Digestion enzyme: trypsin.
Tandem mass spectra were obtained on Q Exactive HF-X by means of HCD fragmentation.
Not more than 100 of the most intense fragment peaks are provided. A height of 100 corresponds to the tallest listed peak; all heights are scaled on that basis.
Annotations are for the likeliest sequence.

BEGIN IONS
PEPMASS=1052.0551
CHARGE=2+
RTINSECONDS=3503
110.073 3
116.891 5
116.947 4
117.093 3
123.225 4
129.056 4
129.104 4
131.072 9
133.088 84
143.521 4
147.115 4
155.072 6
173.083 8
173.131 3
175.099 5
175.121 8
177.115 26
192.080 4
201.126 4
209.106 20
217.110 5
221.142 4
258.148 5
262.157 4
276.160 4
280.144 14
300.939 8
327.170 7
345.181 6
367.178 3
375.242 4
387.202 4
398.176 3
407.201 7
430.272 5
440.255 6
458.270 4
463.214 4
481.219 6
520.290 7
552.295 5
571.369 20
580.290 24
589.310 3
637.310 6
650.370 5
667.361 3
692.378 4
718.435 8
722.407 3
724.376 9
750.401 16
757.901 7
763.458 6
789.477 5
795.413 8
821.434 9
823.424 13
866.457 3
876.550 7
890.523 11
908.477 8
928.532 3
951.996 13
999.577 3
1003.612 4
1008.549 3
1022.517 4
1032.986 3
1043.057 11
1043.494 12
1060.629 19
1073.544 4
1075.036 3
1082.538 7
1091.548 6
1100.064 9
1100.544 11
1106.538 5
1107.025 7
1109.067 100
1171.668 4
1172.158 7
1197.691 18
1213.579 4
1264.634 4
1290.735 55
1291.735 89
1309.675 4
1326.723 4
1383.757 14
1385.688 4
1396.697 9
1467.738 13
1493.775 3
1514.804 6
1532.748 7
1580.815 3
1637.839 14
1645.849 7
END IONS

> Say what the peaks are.
110.073 imm(H), 173.131 a2, 175.121 y1, 201.126 b2, 262.157 y2, 327.170 b4-H2O, 345.181 b4, 375.242 y3, 430.272 a5, 440.255 b5-H2O, 458.270 b5, 571.369 y5, 589.310 b6, 692.378 y13++, 718.435 y6, 757.901 y14++, 789.477 y7, 823.424 y15++, 890.523 y8, 908.477 y17++, 951.996 y18++, 1003.612 y9, 1043.057 precursor-H2O++, 1060.629 y10, 1197.691 y11, 1213.579 b12, 1326.723 y12, 1383.757 y13, 1385.688 b14, 1514.804 y14, 1532.748 b15, 1645.849 y15

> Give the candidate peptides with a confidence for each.
SISGIMMGEHGLTAFPVLSR (secure, 99%)

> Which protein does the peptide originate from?
L-lactate dehydrogenase (RAK27_01340, A0AAW9JLM7, Carnobacterium maltaromaticum), residues 173 to 192.

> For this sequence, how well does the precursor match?
Theoretical m/z = 1052.0399, thus error = +14.4 ppm.